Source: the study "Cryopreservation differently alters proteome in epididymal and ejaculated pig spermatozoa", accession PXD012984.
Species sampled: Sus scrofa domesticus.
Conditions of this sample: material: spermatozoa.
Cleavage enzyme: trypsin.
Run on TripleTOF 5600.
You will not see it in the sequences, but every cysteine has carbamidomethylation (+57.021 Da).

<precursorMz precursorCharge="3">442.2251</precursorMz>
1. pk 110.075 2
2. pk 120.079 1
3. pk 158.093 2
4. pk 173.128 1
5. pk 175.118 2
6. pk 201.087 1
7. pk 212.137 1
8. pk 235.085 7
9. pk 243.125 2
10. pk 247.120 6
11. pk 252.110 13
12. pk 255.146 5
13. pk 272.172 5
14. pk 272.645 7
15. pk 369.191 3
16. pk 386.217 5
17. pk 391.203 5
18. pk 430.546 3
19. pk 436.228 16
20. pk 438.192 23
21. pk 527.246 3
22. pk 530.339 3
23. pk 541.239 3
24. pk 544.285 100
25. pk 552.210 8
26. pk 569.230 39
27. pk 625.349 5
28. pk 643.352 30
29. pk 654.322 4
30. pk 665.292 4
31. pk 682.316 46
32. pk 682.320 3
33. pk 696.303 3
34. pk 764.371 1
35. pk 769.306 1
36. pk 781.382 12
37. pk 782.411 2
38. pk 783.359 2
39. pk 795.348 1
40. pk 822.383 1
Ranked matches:
- NHWMLVTGNPR [very high, 99%]
Formula: C58H89N19O15S | Mass error: +2.1 ppm | Backbone bonds with an ion: 8 of 10 | Source protein: Cilia and flagella associated protein 161 (CFAP161, A0A8D0NDY1) | Position in protein: 284-294 | Measured neutral mass: 1323.653 Da | Order not shown by the fragments: N1-H2, T7-G8
Annotated peaks: {"175.118": "y1", "272.172": "y2", "386.217": "y3", "544.285": "y5", "272.645": "y5++", "643.352": "y6", "252.110": "b2", "438.192": "b3", "569.230": "b4", "682.316": "b5", "781.382": "b6", "527.246": "b9++", "158.093": "y1-NH3", "255.146": "y2-NH3", "369.191": "y3-NH3", "625.349": "y6-H2O", "235.085": "b2-NH3", "552.210": "b4-NH3", "665.292": "b5-NH3", "654.322": "a5", "436.228": "precursor-H2O+++"}